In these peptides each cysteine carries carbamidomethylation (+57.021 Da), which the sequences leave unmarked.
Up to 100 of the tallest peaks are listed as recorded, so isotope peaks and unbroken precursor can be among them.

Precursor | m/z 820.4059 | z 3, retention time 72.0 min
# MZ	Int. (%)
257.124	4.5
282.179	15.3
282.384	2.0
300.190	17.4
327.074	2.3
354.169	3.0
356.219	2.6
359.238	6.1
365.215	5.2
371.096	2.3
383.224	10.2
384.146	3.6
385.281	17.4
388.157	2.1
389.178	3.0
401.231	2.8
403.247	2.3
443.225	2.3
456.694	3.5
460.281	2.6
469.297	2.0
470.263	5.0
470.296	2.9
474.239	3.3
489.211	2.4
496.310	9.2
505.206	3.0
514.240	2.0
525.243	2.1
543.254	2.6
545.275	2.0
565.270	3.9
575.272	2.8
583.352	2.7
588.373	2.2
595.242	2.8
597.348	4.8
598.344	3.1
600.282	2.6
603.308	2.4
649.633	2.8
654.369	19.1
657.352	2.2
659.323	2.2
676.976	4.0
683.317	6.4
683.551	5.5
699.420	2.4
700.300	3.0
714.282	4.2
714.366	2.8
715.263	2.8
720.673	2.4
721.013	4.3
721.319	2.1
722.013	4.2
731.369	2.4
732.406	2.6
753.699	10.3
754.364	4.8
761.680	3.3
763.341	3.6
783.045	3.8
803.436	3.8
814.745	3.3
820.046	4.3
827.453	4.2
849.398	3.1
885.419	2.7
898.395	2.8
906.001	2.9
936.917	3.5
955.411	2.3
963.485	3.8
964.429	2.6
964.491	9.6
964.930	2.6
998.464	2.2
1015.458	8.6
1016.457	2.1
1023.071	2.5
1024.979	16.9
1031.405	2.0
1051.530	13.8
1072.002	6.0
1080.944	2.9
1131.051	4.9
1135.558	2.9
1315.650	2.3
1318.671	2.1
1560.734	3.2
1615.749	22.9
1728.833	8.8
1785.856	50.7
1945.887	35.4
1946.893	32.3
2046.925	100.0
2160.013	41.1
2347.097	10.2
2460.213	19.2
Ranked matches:
#1 ISVITCGLGNETYSYFGHTAIR (prob. 99%)
Modifications: only the fixed ones; Monoisotopic mass: 2458.1951 Da; Precursor mass error: +0.3 ppm; Measured neutral mass: 2458.196 Da
Annotated peaks: 282.179 b3-H2O+, 300.190 b3+, 359.238 y3+, 460.281 y4+, 474.239 y8-NH3++, 496.310 b5-H2O+, 597.348 y5+, 654.369 y6+, 720.673 y19+++, 721.013 y19+++ iso1, 731.369 b7+, 753.699 y20+++, 964.429 y17-H2O++, 964.491 y8+, 964.930 y17-H2O++ iso1, 1015.458 y18-NH3++, 1051.530 y9+, 1072.002 y19-NH3++, 1315.650 y11+, 1615.749 y14+, 1728.833 y15+, 1785.856 y16+, 1945.887 y17+, 1946.893 y17+ iso1, 2046.925 y18+, 2160.013 y19+

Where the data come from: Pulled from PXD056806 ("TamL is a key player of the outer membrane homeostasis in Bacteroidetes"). The sample was taken from Flavobacterium johnsoniae. Sample conditions: medium: CYE medium. Protease: trypsin. The mass spectrometer used for acquisition was timsTOF Pro.